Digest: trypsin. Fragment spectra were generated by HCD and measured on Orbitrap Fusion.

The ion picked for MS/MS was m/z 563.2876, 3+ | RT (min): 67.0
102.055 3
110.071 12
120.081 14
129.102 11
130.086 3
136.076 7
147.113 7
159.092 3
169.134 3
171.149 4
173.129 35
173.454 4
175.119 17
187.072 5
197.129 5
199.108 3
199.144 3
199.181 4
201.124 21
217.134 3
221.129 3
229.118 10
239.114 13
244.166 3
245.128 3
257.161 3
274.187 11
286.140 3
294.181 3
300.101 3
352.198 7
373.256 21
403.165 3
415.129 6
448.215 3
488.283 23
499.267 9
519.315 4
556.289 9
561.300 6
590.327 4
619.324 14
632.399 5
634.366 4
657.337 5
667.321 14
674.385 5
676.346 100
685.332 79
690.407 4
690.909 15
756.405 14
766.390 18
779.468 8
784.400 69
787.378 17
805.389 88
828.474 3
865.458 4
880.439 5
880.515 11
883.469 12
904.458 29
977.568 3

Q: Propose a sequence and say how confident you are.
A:
#1 HTIFGEVVEGMDVVR	near certain

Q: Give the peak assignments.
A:
* 676.346 = y6
* 805.389 = y7
* 685.332 = b6
* 784.400 = b7
* 904.458 = y8
* 488.283 = y4
* 201.124 = int EV-CO
* 373.256 = y3
* 766.390 = b7-H2O
* 175.119 = y1
* 787.378 = y7-H2O
* 667.321 = b6-H2O
* 756.405 = a7
* 619.324 = y5
* 120.081 = imm F
* 239.114 = b2
* 883.469 = b8
* 110.071 = imm H
* 274.187 = y2
* 229.118 = int EV
* 499.267 = b4
* 556.289 = b5
* 352.198 = b3
* 657.337 = a6
* 187.072 = int GE
* 171.149 = int VV-CO
* 865.458 = b8-H2O
* 257.161 = y2-NH3
* 286.140 = int GEV
* 199.144 = int VV
* 403.165 = int GMDV
* 102.055 = imm E

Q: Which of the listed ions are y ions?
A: y1, y2, y3, y4, y5, y6, y7 and y8.